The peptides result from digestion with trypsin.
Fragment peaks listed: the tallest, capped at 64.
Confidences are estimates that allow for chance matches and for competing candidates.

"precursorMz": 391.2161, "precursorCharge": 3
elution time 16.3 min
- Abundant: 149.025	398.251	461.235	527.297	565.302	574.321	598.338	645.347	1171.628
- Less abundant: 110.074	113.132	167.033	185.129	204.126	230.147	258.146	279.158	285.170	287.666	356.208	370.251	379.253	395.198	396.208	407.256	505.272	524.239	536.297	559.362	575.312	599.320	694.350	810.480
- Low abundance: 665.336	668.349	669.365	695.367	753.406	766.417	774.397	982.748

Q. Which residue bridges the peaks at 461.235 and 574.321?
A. The residue mass of leucine or isoleucine (L/I) is 113.084, which matches the gap of 113.086.

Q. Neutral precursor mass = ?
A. First m/z − 1.00728, then × 3: 1170.626 Da.

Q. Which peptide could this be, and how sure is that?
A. RQLEALGQEK [0.90]

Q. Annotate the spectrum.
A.
* 461.235 = y4
* 574.321 = y5
* 287.666 = y5^2
* 645.347 = y6
* 774.397 = y7
* 285.170 = b2
* 398.251 = b3
* 527.297 = b4
* 598.338 = b5
* 356.208 = b6^2
* 258.146 = y2-18
* 370.251 = a3
* 185.129 = internal-AL

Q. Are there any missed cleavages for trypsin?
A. 1, on the C-terminal side of R1.

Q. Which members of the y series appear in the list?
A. y4, y5, y6 and y7.